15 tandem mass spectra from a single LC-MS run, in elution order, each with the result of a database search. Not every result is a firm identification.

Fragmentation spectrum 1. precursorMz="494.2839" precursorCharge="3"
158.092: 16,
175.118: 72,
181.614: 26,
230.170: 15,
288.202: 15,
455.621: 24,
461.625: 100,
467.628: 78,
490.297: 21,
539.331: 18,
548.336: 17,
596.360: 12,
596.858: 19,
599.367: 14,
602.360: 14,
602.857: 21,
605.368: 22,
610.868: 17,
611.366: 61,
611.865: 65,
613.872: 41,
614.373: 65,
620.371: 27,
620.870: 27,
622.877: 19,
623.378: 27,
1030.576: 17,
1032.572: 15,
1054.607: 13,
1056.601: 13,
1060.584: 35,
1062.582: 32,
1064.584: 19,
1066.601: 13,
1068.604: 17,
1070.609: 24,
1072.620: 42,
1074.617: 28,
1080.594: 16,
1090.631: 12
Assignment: [TMTpro]-K[TMTpro]SS[Phospho]TTLR 65% / [TMTpro]-K[TMTpro]S[Phospho]STTLR 25%
The peaks do not settle the modification site.
From protein: Serine/threonine-protein kinase D2 (PRKD2, Q9BZL6)
Residues: 394-400
Ions assigned, assuming the first: y1-NH3 (158.092); y1 (175.118); y2 (288.202); p-H3PO4+++ (461.625); y4 (490.297); b5-H3PO4++ (548.336)

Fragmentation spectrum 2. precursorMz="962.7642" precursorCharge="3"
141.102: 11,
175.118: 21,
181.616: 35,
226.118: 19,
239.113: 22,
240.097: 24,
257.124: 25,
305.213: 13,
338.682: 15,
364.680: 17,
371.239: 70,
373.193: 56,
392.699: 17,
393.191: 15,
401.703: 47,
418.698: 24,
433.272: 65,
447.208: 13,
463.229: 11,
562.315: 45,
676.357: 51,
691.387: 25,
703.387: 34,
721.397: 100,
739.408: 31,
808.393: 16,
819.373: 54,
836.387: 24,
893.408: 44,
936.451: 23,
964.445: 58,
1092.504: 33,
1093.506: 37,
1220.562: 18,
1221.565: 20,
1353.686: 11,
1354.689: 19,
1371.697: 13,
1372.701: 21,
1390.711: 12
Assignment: [TMTpro]-QENC[Carbamidomethyl]GAQQVPAGPGTST[Phospho]PPSS[Phospho]PVR 50% / [TMTpro]-QENC[Carbamidomethyl]GAQQVPAGPGTS[Phospho]TPPSS[Phospho]PVR 20% / [TMTpro]-QENC[Carbamidomethyl]GAQQVPAGPGT[Phospho]STPPSS[Phospho]PVR 10%
The peaks do not settle the modification site.
Ions assigned, assuming the first: y1 (175.118); internal-PAG (226.118); internal-QQ (257.124); intact tag (305.213); y3 (371.239); b1 (433.272); b2 (562.315); b3 (676.357); y7-H3PO4 (721.397); a4 (808.393); y7 (819.373); b4 (836.387); b5 (893.408); a6 (936.451); b6 (964.445); b7 (1092.504); b7 13C (1093.506); b8 (1220.562); b8 13C (1221.565)

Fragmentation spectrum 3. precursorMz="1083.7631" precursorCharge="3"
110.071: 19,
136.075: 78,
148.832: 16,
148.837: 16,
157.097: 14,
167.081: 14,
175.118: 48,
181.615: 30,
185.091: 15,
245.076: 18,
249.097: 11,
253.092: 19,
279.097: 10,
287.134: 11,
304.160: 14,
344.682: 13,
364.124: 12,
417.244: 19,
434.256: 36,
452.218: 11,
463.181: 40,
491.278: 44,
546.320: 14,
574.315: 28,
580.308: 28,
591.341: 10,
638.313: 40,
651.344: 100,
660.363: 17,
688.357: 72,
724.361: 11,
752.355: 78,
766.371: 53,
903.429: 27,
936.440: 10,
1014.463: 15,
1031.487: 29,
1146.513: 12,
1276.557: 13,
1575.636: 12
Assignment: [TMTpro]-EGM[Oxidation]NPSYDEYADS[Phospho]DEDQHDAYLER 50% / [TMTpro]-EGM[Oxidation]NPSY[Phospho]DEYADSDEDQHDAYLER 25% / [TMTpro]-EGM[Oxidation]NPSYDEY[Phospho]ADSDEDQHDAYLER 15% / [TMTpro]-EGM[Oxidation]NPS[Phospho]YDEYADSDEDQHDAYLER 5%
The peaks do not settle the modification site.
From protein: FACT complex subunit SSRP1 (SSRP1, Q08945)
Residues: 432-455
Ions assigned, assuming the first: imm(H) (110.071); imm(Y) (136.075); internal-PS-CO (157.097); internal-PS-H2O (167.081); y1 (175.118); internal-PS (185.091); internal-DE (245.076); internal-HD (253.092); internal-YD (279.097); y2-NH3 (287.134); y2 (304.160); y3 (417.244); b1 (434.256); y7++ (452.218); internal-PSYD (463.181); b2 (491.278); b3-CH4SO (574.315); y4 (580.308); b3 (638.313); y5 (651.344); b4-CH4SO (688.357); a4 (724.361); b4 (752.355); y6 (766.371); y7 (903.429); b6 (936.440); y8-NH3 (1014.463); y8 (1031.487); y9 (1146.513)

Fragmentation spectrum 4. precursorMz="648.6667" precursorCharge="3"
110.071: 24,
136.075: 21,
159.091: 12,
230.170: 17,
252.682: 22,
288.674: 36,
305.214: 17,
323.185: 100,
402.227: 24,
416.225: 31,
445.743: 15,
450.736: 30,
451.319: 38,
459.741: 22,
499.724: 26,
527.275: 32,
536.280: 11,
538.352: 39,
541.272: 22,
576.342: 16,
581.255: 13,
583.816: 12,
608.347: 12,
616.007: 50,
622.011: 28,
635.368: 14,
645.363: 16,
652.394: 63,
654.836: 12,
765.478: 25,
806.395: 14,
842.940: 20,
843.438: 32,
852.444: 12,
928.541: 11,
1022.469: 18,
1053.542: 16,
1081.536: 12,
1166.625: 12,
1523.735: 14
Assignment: [TMTpro]-RDS[Phospho]WSYINSK[TMTpro] 99%
From protein: Integrin alpha-4 (ITGA4, P13612)
Residues: 1019-1028
Order not shown by the fragments: R1-D2, S3-S5
Ions assigned: imm(Y) (136.075); imm(W) (159.091); b2++ (288.674); intact tag (305.214); b3-H3PO4++ (323.185); b4-H3PO4++ (416.225); y1 (451.319); b5-H3PO4++ (459.741); b5-H2O++ (499.724); y2 (538.352); b6-H3PO4++ (541.272); b2 (576.342); b6-H2O++ (581.255); p-H3PO4+++ (616.007); y3-NH3 (635.368); b3-H3PO4 (645.363); y3 (652.394); b8-H3PO4++ (654.836); y4 (765.478); y5 (928.541); b6-H3PO4 (1081.536)

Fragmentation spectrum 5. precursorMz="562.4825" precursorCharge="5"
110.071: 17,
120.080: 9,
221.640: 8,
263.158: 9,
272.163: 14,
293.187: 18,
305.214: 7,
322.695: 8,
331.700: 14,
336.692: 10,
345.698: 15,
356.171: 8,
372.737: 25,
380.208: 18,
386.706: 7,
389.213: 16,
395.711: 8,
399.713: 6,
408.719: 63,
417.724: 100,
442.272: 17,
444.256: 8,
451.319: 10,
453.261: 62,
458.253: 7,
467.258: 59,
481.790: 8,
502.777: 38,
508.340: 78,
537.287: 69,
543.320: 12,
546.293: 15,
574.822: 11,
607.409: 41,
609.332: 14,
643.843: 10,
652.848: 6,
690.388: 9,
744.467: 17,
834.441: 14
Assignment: [TMTpro]-HTFSGVASVESSS[Phospho]GEAFHVGK[TMTpro] 80% / [TMTpro]-HTFSGVASVESS[Phospho]SGEAFHVGK[TMTpro] 10%
The peaks do not settle the modification site.
From protein: Alpha-2-HS-glycoprotein (AHSG, P12763)
Residues: 313-333
Ions assigned, assuming the first: imm(H) (110.071); imm(F) (120.080); b1++ (221.640); b2-H2O++ (263.158); b2++ (272.163); intact tag (305.214); b3-H2O++ (336.692); b3++ (345.698); internal-AFH (356.171); y4++ (372.737); b4-H2O++ (380.208); b4++ (389.213); b5-H2O++ (408.719); b5++ (417.724); b1 (442.272); y1 (451.319); b6-H2O++ (458.253); b6++ (467.258); y6++ (481.790); b7++ (502.777); y2 (508.340); b8-H2O++ (537.287); b2 (543.320); b8++ (546.293); y8++ (574.822); y3 (607.409); y9-H3PO4++ (609.332); y10-H3PO4++ (652.848); b3 (690.388); y4 (744.467); b5 (834.441)

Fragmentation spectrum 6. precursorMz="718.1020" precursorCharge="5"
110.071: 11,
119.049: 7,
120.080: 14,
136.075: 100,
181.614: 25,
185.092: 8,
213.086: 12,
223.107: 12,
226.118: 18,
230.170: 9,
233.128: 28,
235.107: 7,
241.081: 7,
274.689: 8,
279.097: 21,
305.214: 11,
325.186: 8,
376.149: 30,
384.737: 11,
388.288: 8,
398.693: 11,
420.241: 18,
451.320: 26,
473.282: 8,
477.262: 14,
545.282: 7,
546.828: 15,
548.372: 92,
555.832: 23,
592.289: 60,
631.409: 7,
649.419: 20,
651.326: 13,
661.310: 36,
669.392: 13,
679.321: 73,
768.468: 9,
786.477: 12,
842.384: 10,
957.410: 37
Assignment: [TMTpro]-DGDSYDPYDFS[Phospho]DT[Phospho]EEEM[Oxidation]PQVHTPK[TMTpro] 40% / [TMTpro]-DGDSYDPY[Phospho]DFS[Phospho]DTEEEM[Oxidation]PQVHTPK[TMTpro] 30% / [TMTpro]-DGDSYDPY[Phospho]DFSDT[Phospho]EEEM[Oxidation]PQVHTPK[TMTpro] 15%
The peaks do not settle the modification site.
From protein: DNA replication licensing factor MCM3 (MCM3, P25205)
Residues: 701-724
Ions assigned, assuming the first: imm(H) (110.071); imm(F) (120.080); imm(Y) (136.075); internal-DP-CO (185.092); internal-DP (213.086); internal-PQ (226.118); y2++ (274.689); internal-YD (279.097); intact tag (305.214); internal-PQV (325.186); internal-YDP (376.149); y4-H2O++ (384.737); b1 (420.241); y1 (451.320); b2 (477.262); y7-H2O++ (546.828); y2 (548.372); y7++ (555.832); b3 (592.289); y3-H2O (631.409); y3 (649.419); a4 (651.326); b4-H2O (661.310); b4 (679.321); y4-H2O (768.468); y4 (786.477); b5 (842.384); b6 (957.410)

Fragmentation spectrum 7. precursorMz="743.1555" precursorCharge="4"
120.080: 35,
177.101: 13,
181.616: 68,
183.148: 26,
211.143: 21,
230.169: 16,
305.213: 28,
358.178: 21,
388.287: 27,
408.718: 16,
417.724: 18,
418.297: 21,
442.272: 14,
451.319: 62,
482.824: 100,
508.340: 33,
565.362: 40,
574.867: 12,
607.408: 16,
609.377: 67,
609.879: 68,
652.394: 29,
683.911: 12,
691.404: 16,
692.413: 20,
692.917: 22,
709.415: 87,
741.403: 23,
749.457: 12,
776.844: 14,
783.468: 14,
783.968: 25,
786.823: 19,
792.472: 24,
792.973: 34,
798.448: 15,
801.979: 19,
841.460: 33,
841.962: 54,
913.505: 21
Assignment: [TMTpro]-LGGK[TMTpro]PSS[Phospho]PSLSPLM[Oxidation]GFGSNK[TMTpro] 80% / [TMTpro]-LGGK[TMTpro]PSSPSLS[Phospho]PLM[Oxidation]GFGSNK[TMTpro] 5%
The peaks do not settle the modification site.
From protein: Partitioning defective 3 homolog B (PARD3B, Q8TEW8)
Residues: 358-377
Ions assigned, assuming the first: imm(F) (120.080); internal-PL-CO (183.148); internal-PL (211.143); intact tag (305.213); internal-PLM[Oxidation] (358.178); b1 (418.297); y1 (451.319); b4++ (482.824); y2 (565.362); b6++ (574.867); b7-H3PO4++ (609.377); b7-H3PO4++ 13C (609.879); y3 (652.394); y4-H2O (691.404); y4 (709.415); b9-H2O++ (741.403); b11-H2O++ (841.460); b11-H2O++ 13C (841.962); y6 (913.505)

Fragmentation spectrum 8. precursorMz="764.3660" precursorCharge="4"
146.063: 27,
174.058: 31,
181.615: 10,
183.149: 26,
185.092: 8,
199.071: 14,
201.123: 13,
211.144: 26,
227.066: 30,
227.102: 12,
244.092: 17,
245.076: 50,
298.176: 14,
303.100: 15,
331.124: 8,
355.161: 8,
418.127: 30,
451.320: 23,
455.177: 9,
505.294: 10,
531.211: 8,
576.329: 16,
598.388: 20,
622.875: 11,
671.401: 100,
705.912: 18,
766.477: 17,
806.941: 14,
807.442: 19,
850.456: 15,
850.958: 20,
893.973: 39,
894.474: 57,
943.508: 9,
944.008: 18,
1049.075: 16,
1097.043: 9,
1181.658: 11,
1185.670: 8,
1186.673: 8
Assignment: [Acetyl]-MEDLDQSPLVSSSDS[Phospho]PPRPQPAFK[TMTpro] 95%
From protein: Reticulon-4 (RTN4, Q9NQC3)
Residues: 1-24
Order not shown by the fragments: D5-S15, P17-Q20, P21-A22
Ions assigned: a1 (146.063); b1 (174.058); internal-PL-CO (183.149); internal-SP (185.092); internal-PL (211.144); internal-ED-H2O (227.066); internal-DQ (244.092); internal-ED (245.076); internal-SPL (298.176); b2 (303.100); internal-DQS (331.124); b3 (418.127); y1 (451.320); b4 (531.211); y2 (598.388); y8++ (622.875); y9++ (671.401); y10-H3PO4++ (705.912); y4 (766.477); y12-H3PO4++ (806.941); y12-H3PO4++ 13C (807.442); y13-H3PO4++ (850.456); y13-H3PO4++ 13C (850.958); y14-H3PO4++ (893.973); y14-H3PO4++ 13C (894.474); y15-H3PO4++ (943.508); y15-H3PO4++ 13C (944.008)

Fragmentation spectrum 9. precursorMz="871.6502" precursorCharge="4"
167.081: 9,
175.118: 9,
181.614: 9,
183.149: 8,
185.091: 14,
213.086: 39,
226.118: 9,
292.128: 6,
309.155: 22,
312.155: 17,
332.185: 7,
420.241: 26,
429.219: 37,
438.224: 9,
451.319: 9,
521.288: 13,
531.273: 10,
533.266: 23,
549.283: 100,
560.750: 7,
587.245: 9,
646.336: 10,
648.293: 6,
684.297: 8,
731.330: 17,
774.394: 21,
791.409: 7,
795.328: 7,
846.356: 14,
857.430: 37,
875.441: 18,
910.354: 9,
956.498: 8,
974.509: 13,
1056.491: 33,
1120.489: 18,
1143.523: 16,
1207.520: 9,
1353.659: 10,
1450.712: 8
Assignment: [TMTpro]-DEPQTVPDVPSFGES[Phospho]PPLSPIDM[Oxidation]DTQER 65% / [TMTpro]-DEPQTVPDVPS[Phospho]FGESPPLSPIDM[Oxidation]DTQER 20%
The peaks do not settle the modification site.
From protein: Transcription factor JunD (JUND, P17535)
Residues: 241-268
Ions assigned, assuming the first: internal-PS-H2O (167.081); y1 (175.118); internal-PS (185.091); internal-PD (213.086); internal-PQ (226.118); internal-SFG (292.128); internal-VPD (312.155); b1 (420.241); a2 (521.288); b2-H2O (531.273); y4 (533.266); b2 (549.283); y9++ (560.750); b3 (646.336); y5 (648.293); y6-CH4SO (731.330); b4 (774.394); y6 (795.328); y7-CH4SO (846.356); b5-H2O (857.430); b5 (875.441); y7 (910.354); b6-H2O (956.498); b6 (974.509); y9-CH4SO (1056.491); y9 (1120.489); y10-CH4SO (1143.523); y10 (1207.520); y12-CH4SO (1353.659); y13-CH4SO (1450.712)

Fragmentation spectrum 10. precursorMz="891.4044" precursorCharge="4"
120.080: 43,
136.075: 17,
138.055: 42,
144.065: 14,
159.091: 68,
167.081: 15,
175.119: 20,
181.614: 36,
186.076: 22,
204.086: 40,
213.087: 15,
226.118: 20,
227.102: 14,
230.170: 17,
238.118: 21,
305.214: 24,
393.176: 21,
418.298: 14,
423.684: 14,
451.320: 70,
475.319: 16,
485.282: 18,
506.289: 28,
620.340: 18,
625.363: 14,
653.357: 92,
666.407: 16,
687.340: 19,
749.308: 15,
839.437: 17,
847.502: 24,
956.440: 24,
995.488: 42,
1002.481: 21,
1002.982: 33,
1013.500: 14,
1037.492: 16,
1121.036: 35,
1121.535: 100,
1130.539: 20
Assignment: [TMTpro]-GGSFWSSIPAS[Phospho]PASRPGSFTFPGDSDS[Phospho]LQR 75%
Ions assigned: imm(F) (120.080); imm(W) (159.091); y1 (175.119); intact tag (305.214); internal-GSFT (393.176); y4-H3PO4 (485.282); b3 (506.289); a4 (625.363); b4 (653.357); y6-H3PO4 (687.340); b5 (839.437); y9-H3PO4 (956.440); b7-H2O (995.488); y19-H3PO4++ (1002.481); y19-H3PO4++ 13C (1002.982); b7 (1013.500)

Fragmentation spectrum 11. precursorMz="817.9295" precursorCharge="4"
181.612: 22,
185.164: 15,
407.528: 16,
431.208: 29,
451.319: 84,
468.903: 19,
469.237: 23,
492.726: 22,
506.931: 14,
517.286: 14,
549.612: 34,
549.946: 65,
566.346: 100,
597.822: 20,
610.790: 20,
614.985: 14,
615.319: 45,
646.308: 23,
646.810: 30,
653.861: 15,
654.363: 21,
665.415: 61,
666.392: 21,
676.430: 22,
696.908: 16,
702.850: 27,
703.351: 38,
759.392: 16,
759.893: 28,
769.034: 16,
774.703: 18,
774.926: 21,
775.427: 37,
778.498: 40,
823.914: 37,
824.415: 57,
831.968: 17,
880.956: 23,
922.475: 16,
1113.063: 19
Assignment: [TMTpro]-RGSS[Phospho]PDVHALLEITEESDAVLVDK[TMTpro] 75% / [TMTpro]-RGS[Phospho]SPDVHALLEITEESDAVLVDK[TMTpro] 15%
The peaks do not settle the modification site.
From protein: Caveolae-associated protein 1 (CAVIN1, Q6NZI2)
Residues: 363-386
Ions assigned, assuming the first: b8+++ (407.528); b9+++ (431.208); y1 (451.319); b10+++ (468.903); b10+++ 13C (469.237); b6++ (492.726); b12+++ (549.612); b12+++ 13C (549.946); y2 (566.346); b8++ (610.790); b9++ (646.308); b9++ 13C (646.810); b10-H3PO4++ (653.861); b10-H3PO4++ 13C (654.363); y3 (665.415); b10++ (702.850); b10++ 13C (703.351); b11++ (759.392); b11++ 13C (759.893); b12-H3PO4++ (774.926); b12-H3PO4++ 13C (775.427); y4 (778.498); b12++ (823.914); b12++ 13C (824.415); b14-NH3++ (922.475)

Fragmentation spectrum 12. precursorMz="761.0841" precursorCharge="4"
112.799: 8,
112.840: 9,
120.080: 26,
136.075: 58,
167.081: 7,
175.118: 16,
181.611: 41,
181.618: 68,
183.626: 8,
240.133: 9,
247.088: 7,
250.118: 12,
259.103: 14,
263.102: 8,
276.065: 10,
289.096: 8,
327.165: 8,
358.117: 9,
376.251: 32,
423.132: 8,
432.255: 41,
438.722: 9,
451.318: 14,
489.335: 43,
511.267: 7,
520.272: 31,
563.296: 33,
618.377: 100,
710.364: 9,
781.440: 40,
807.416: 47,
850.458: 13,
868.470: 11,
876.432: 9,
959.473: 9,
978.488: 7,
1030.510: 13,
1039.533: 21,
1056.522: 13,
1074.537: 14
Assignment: [TMTpro]-ALEYSNGIFDC[Carbamidomethyl]QS[Phospho]PTS[Phospho]PFMGSLR 98%
From protein: Liprin-beta-1 (PPFIBP1, Q86W92)
Residues: 25-47
Order not shown by the fragments: N6-G7, I8-S16, G20-L22
Ions assigned: imm(F) (120.080); imm(Y) (136.075); y1 (175.118); internal-SNG (259.103); internal-FD (263.102); internal-DC[Carbamidomethyl] (276.065); internal-C[Carbamidomethyl]Q (289.096); b1 (376.251); internal-FDC[Carbamidomethyl] (423.132); y4 (432.255); y8-H3PO4++ (438.722); b2 (489.335); y5 (563.296); b3 (618.377); y6 (710.364); b4 (781.440); y7 (807.416); b5-H2O (850.458); b5 (868.470); y8-H3PO4 (876.432); b7 (1039.533); y10-H3PO4 (1074.537)

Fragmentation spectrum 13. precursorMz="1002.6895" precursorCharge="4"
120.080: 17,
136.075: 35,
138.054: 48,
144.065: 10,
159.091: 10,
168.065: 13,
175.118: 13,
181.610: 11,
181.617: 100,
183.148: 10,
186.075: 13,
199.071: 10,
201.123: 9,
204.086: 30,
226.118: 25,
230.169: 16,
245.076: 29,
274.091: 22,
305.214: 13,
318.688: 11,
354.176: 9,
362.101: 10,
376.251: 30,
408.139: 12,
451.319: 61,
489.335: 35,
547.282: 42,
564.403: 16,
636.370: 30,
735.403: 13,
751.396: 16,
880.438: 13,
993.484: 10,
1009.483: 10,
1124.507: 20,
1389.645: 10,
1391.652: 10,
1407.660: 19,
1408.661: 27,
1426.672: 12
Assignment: [TMTpro]-ALM[Oxidation]DEEDMDDVVDADEYLIPQQGFFSS[Phospho]PSTSR 70% / [TMTpro]-ALM[Oxidation]DEEDMDDVVDADEYLIPQQGFFS[Phospho]SPSTSR 20%
The peaks do not settle the modification site.
From protein: Epidermal growth factor receptor (EGFR, P00533)
Residues: 1000-1031
Ions assigned, assuming the first: imm(F) (120.080); imm(Y) (136.075); y1 (175.118); intact tag (305.214); internal-PQQ (354.176); internal-DMD (362.101); b1 (376.251); internal-DEY (408.139); b2 (489.335); y5 (547.282); b3 (636.370); b4 (751.396); b5 (880.438); b6 (1009.483); b7 (1124.507); y13-H3PO4 (1407.660); y13-H3PO4 13C (1408.661)

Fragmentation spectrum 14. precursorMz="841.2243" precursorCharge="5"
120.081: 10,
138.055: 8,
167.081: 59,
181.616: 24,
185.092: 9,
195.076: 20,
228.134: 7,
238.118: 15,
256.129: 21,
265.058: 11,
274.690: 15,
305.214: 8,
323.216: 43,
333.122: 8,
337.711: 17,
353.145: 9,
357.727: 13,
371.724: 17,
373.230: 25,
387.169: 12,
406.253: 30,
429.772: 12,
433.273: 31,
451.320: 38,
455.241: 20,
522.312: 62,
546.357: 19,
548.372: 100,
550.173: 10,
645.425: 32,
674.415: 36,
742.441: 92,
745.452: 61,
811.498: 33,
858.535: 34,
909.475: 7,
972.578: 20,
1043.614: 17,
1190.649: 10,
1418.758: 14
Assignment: [TMTpro]-QLQAINAM[Oxidation]IDPDGTLEALNNMGFPSAM[Oxidation]LPS[Phospho]PPK[TMTpro] 55% / [TMTpro]-QLQAINAM[Oxidation]IDPDGTLEALNNM[Oxidation]GFPSAMLPS[Phospho]PPK[TMTpro] 35%
The peaks do not settle the modification site.
Ions assigned, assuming the first: imm(F) (120.081); internal-PS-H2O (167.081); internal-PS (185.092); internal-IN (228.134); internal-PSA-H2O (238.118); internal-PSA (256.129); internal-PS[Phospho] (265.058); y2++ (274.690); intact tag (305.214); y3++ (323.216); internal-NAM[Oxidation] (333.122); y4-H3PO4++ (357.727); y5-H3PO4++ (406.253); b1 (433.273); y1 (451.320); y5++ (455.241); b2 (546.357); y2 (548.372); y3 (645.425); b3 (674.415); b4 (745.452); y5-H3PO4 (811.498); b5 (858.535); y5 (909.475); b6 (972.578); b7 (1043.614); b8 (1190.649); b10 (1418.758)

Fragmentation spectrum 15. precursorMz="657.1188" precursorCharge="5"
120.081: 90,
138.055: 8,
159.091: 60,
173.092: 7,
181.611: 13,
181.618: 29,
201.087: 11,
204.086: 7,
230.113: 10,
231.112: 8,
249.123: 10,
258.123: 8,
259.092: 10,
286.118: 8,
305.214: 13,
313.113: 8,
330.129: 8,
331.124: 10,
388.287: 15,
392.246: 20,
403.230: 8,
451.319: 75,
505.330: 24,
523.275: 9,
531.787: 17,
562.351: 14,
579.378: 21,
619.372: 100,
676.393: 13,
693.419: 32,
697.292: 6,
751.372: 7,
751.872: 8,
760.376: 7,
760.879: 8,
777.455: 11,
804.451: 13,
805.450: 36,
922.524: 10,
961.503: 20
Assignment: [TMTpro]-SLNWSS[Phospho]FVDNTFAEEFTTQNQK[TMTpro] 40% / [TMTpro]-SLNWS[Phospho]SFVDNTFAEEFTTQNQK[TMTpro] 40% / [TMTpro]-SLNWSSFVDNT[Phospho]FAEEFTTQNQK[TMTpro] 5%
The peaks do not settle the modification site.
From protein: LIM domain and actin-binding protein 1 (LIMA1, Q9UHB6)
Residues: 704-725
Ions assigned, assuming the first: imm(F) (120.081); imm(W) (159.091); internal-AE-CO (173.092); internal-AE (201.087); internal-TQ (230.113); internal-TF-H2O (231.112); internal-TF (249.123); internal-EE (259.092); intact tag (305.214); internal-DNT-H2O (313.113); internal-AEE (330.129); internal-DNT (331.124); b1 (392.246); y1 (451.319); b2 (505.330); y2-NH3 (562.351); y2 (579.378); b3 (619.372); y3-NH3 (676.393); y3 (693.419); a4 (777.455); y4-NH3 (804.451); b4 (805.450); y5 (922.524); b6-H3PO4 (961.503)

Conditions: The biological material was derived from Homo sapiens. Sample conditions: strain: RPE1; material: cells; tmt mix: wild type and Cdh1 mutant, barasertib and untreated. The proteins were cleaved with trypsin. Run on Orbitrap Eclipse, fragmented with HCD.